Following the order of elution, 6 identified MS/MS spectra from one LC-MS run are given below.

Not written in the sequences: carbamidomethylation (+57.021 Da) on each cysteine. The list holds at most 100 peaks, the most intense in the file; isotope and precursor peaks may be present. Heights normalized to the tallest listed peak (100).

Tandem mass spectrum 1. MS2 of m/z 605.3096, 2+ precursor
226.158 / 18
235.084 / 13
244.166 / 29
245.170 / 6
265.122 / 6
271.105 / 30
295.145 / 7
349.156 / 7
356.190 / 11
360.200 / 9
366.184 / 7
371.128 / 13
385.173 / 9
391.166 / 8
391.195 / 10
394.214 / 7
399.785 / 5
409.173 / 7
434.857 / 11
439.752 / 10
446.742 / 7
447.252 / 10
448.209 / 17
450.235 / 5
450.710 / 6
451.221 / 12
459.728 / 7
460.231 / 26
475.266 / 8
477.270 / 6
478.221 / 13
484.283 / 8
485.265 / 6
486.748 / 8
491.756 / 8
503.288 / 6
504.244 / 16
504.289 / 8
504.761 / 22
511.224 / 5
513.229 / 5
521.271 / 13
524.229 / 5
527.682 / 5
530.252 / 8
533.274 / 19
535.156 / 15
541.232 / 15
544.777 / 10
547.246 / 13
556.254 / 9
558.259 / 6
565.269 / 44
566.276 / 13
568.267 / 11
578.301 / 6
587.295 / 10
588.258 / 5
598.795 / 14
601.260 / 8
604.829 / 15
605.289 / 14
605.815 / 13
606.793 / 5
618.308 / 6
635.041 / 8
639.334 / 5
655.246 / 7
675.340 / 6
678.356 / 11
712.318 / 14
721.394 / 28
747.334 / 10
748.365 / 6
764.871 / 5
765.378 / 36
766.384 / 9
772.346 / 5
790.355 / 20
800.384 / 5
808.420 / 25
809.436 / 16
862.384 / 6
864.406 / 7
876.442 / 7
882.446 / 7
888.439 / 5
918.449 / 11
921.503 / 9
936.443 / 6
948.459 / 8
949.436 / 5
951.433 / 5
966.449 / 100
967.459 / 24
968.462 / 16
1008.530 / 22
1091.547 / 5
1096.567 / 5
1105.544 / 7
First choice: NSSISSFKDPK
Est. probability: 99%
Runners-up: none found
Ion assignments: y2+ (244.166), y2+ isotope (245.170), b3-H2O+ (271.105), b4-NH3+ (385.173), internal FKD (391.195), internal SSFK (450.235), y9++ (504.761), b6-H2O+ (558.259), y6+ (721.394), y7+ (808.420), y8+ (921.503), b9-H2O+ (948.459), b9-NH3+ (949.436), b9+ (966.449), b9+ isotope (967.459), b9+ 2nd isotope (968.462), y9+ (1008.530)

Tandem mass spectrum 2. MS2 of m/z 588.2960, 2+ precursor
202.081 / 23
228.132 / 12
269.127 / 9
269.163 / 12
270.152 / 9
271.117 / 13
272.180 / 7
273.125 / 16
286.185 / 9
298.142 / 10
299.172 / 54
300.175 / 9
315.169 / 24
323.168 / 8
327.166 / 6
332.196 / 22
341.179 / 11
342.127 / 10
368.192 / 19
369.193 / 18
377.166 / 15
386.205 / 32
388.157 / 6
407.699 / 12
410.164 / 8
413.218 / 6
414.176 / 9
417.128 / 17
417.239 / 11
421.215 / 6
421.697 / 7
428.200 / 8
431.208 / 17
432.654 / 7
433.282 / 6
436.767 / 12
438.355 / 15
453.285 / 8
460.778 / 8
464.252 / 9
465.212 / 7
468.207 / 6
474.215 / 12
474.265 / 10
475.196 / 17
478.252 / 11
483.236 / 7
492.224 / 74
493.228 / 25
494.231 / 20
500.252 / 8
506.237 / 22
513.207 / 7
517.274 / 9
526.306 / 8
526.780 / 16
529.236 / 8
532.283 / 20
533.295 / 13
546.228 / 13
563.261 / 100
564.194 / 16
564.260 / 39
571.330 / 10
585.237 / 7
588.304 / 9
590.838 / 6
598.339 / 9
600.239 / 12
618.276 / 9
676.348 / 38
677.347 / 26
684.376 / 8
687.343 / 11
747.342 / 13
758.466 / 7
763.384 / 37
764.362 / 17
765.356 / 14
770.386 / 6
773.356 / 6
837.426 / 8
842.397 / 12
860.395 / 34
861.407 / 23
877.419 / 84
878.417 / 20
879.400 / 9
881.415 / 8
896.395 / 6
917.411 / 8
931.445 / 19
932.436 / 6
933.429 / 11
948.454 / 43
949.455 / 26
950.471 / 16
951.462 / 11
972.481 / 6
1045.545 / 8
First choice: QVANM[+15.9949]VDNLR
Est. probability: 90%
Runners-up: none found
Ion assignments: b2+ (228.132), b3+ (299.172), b3+ isotope (300.175), b4+ (413.218), y4-NH3+ (500.252), y4+ (517.274), y5-H2O+ (598.339), y6+ (763.384), y7-NH3+ (860.395), y7+ (877.419), y7+ isotope (878.417), y8-NH3+ (931.445), y8+ (948.454), y8+ isotope (949.455)

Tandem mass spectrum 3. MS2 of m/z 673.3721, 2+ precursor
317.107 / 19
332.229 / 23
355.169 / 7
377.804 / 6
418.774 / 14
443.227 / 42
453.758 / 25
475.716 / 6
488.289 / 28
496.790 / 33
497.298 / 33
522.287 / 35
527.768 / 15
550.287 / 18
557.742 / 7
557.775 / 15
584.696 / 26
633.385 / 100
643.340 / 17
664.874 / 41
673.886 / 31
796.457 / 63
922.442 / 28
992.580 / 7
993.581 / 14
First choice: [-17.0265]-QLEPVYTSLGKK
Est. probability: 90%
Runners-up: none found
Ion assignments: y3+ (332.229), y9++ (496.790), b5+ (550.287), y6+ (633.385), y7+ (796.457), y9+ (992.580)

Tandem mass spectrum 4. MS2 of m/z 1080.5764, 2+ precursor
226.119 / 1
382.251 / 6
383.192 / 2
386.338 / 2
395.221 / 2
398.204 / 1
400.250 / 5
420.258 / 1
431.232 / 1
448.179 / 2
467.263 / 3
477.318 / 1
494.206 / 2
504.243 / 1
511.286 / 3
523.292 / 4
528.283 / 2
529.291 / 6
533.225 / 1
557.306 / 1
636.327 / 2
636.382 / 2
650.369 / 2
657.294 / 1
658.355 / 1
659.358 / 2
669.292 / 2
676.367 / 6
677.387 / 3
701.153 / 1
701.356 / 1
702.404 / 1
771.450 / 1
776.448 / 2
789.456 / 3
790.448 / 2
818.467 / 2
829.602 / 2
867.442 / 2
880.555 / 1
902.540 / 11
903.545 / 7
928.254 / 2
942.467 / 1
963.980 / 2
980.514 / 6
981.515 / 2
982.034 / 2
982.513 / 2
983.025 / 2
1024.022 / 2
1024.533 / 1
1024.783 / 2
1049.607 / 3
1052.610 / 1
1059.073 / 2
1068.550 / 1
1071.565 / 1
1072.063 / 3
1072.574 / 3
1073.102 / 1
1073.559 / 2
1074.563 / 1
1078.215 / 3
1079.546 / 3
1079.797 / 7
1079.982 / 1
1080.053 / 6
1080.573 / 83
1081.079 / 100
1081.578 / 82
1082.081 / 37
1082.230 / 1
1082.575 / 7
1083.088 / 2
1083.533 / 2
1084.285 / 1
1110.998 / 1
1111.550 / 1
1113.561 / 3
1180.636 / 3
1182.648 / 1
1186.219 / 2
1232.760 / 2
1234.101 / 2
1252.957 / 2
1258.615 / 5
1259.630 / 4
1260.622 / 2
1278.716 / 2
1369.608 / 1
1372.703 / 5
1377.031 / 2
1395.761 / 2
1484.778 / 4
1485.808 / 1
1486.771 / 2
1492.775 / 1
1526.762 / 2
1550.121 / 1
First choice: LSKAEFLIFMNTELGAFTK
Est. probability: 99%
Runners-up: none found
Ion assignments: b4-H2O+ (382.251), y3+ (395.221), b4+ (400.250), internal FMNT (494.206), b5-H2O+ (511.286), y5+ (523.292), b5+ (529.291), y6+ (636.382), b6-H2O+ (658.355), b6+ (676.367), b7-H2O+ (771.450), b7+ (789.456), b8+ (902.540), b8+ isotope (903.545), y9+ (980.514), y9+ isotope (981.515), y9+ 2nd isotope (982.513), y18++ (1024.022), y18++ isotope (1024.533), b9+ (1049.607), precursor-H2O++ (1071.565), precursor-NH3++ (1072.063), precursor-NH3++ isotope (1072.574), precursor++ (1080.573), precursor++ isotope (1081.079), precursor++ 2nd isotope (1081.578), precursor++ 3rd isotope (1082.081), y10+ (1111.550), b10+ (1180.636), y11+ (1258.615), b12+ (1395.761), y13+ (1484.778)

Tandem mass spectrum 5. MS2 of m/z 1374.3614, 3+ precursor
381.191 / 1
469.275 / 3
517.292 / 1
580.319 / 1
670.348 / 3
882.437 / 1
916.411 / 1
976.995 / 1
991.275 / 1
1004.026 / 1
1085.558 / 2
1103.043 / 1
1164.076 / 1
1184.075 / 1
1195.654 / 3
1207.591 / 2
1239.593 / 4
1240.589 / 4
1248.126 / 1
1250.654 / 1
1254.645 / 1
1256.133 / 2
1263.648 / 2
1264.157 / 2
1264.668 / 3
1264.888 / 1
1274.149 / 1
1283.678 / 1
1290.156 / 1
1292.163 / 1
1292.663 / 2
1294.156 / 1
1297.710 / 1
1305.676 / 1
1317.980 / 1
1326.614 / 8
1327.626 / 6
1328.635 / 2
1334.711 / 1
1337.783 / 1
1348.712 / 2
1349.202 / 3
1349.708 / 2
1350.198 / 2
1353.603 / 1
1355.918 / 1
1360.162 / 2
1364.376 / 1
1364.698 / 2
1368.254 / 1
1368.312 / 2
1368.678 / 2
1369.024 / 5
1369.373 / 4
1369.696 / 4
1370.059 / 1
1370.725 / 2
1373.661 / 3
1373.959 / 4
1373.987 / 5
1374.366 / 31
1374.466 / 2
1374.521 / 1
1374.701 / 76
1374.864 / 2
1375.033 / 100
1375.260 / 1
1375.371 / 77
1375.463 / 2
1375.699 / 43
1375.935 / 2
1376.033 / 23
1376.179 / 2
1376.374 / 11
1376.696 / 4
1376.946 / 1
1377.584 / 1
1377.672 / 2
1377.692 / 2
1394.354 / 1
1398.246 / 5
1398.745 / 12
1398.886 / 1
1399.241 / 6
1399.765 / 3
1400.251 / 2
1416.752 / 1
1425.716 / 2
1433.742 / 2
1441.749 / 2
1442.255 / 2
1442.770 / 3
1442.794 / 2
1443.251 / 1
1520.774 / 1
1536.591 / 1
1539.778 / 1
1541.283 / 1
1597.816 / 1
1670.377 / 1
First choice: ALNEFHLGTVLTTDNPDLFINSIGLVSPVEEDSNPQPK
Est. probability: 90%
Runners-up: none found
Ion assignments: y4+ (469.275), y6+ (670.348), b8+ (882.437), y20++ (1085.558), b11+ (1195.654), y11+ (1239.593), y11+ isotope (1240.589), b23-H2O++ (1254.645), b23++ (1263.648), b23++ isotope (1264.157), b23++ 2nd isotope (1264.668), b24++ (1292.163), b24++ isotope (1292.663), y12+ (1326.614), y12+ isotope (1327.626), y12+ 2nd isotope (1328.635), b25++ (1348.712), precursor-NH3+++ (1368.678), precursor-NH3+++ isotope (1369.024), precursor+++ (1374.366), precursor+++ isotope (1374.701), precursor+++ 2nd isotope (1375.033), precursor+++ 3rd isotope (1375.371), b26++ (1398.246), b26++ isotope (1398.745), b26++ 2nd isotope (1399.241), b27++ (1441.749), b27++ isotope (1442.255), y14-H2O+ (1520.774)

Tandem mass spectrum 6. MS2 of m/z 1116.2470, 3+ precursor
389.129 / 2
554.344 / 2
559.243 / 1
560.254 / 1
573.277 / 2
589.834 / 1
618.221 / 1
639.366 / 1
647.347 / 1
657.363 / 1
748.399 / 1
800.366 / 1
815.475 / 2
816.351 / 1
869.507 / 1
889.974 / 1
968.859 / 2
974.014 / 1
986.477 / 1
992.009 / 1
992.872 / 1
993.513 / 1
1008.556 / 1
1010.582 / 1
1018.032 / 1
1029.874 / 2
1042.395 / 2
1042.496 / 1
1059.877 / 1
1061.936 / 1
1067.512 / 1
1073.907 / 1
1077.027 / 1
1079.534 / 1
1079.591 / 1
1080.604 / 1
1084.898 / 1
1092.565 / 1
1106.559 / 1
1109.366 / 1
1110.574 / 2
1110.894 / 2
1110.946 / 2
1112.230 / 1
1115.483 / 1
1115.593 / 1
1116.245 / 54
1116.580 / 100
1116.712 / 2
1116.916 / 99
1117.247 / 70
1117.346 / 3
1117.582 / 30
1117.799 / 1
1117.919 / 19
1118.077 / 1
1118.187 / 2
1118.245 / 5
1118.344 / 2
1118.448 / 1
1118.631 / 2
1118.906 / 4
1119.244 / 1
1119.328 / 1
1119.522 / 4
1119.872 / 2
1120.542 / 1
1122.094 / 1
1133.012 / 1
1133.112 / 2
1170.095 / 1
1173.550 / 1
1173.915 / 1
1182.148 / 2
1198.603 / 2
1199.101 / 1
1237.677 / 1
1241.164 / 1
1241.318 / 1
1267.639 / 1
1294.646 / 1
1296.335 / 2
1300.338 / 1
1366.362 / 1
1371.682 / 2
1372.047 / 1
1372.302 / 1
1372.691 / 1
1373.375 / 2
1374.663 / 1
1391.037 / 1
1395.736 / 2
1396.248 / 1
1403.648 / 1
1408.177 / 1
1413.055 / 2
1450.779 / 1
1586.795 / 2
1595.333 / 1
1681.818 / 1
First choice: GLSDGEWQLVLNAWGKVEADVAGHGQEVLIR
Est. probability: 90%
Runners-up: none found
Ion assignments: b6+ (559.243), y11++ (589.834), y12++ (647.347), y18-NH3++ (974.014), b9+ (986.477), b18++ (992.009), y9+ (1008.556), y19++ (1018.032), b10-H2O+ (1067.512), y10+ (1079.591), precursor-NH3+++ (1110.574), precursor+++ (1116.245), precursor+++ isotope (1116.580), precursor+++ 2nd isotope (1116.916), precursor+++ 3rd isotope (1117.247), b22++ (1170.095), b11+ (1198.603), y23++ (1237.677), b12-H2O+ (1294.646), y26-NH3++ (1450.779), b30++ (1586.795)

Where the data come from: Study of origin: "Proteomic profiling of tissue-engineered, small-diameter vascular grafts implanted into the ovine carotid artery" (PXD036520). Source organism: Ovis aries. Cleavage enzyme: trypsin. The spectra were recorded on timsTOF Pro.